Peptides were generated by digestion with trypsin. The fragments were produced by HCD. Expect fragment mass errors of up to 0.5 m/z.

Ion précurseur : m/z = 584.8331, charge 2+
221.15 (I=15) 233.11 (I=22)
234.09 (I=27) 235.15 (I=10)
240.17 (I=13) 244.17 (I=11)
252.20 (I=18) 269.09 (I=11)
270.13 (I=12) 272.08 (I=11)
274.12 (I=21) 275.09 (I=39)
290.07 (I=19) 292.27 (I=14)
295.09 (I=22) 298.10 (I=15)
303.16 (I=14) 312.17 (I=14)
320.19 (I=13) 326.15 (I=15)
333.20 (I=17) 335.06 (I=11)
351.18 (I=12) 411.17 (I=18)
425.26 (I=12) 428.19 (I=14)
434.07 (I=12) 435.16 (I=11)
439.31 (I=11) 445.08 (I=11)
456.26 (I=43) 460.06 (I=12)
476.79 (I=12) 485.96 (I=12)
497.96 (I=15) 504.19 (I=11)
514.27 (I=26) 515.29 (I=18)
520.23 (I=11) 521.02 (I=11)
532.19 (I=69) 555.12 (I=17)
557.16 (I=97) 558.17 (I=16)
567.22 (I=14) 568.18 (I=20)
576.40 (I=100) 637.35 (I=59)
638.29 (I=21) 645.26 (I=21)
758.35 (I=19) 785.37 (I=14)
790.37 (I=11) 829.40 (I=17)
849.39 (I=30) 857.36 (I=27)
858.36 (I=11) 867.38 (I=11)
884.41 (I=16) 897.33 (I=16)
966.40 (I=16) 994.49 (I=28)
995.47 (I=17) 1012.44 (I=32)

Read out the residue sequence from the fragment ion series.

The 2+ precursor at m/z 584.8331 corresponds to a neutral mass of 1167.652 Da.

Beginning at water plus a proton (19.018), read the y ions from the C-terminus:
y2 312.17: +293.15 = a gap that could be H + R
y3 411.17: +99.00 = V
y5 637.35: +226.18 = a gap that could be E + P, or L/I + L/I
y7 849.39: +212.04 = a gap that could be D + P, or L/I + V
y8 1012.44: +163.05 = Y
Remainder from the last y ion to MH+: 156.22 = R

Starting from a proton (1.007), the b series reads from the N-terminus:
b2 320.19: +319.18 = a gap that could be R + Y
b4 532.19: +212.00 = a gap that could be D + P, or L/I + V
b5 645.26: +113.07 = L/I
b6 758.35: +113.09 = L/I
b7 857.36: +99.01 = V
b8 994.49: +137.13 = H
Delta mass, final b ion to full peptide (MH+ minus water): 156.16 = R

Sequence with mass gaps: RY<212.00>LLVHR. L = Leu or Ile.

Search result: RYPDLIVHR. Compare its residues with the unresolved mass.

212.00 = PD (calculated 212.080)
Its calculated mass is 1167.651 Da, and the precursor gives 1167.652.

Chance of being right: 0.99
Peak assignments:
532.19,b4
637.35,y5
1012.44,y8
849.39,y7
994.49,b8
857.36,b7
514.27,b4-18
295.09,y2-17
645.26,b5
638.29,y5 iso1
758.35,b6
411.17,y3
312.17,y2
303.16,b2-17
320.19,b2
425.26,y7^2+
858.36,b7 iso1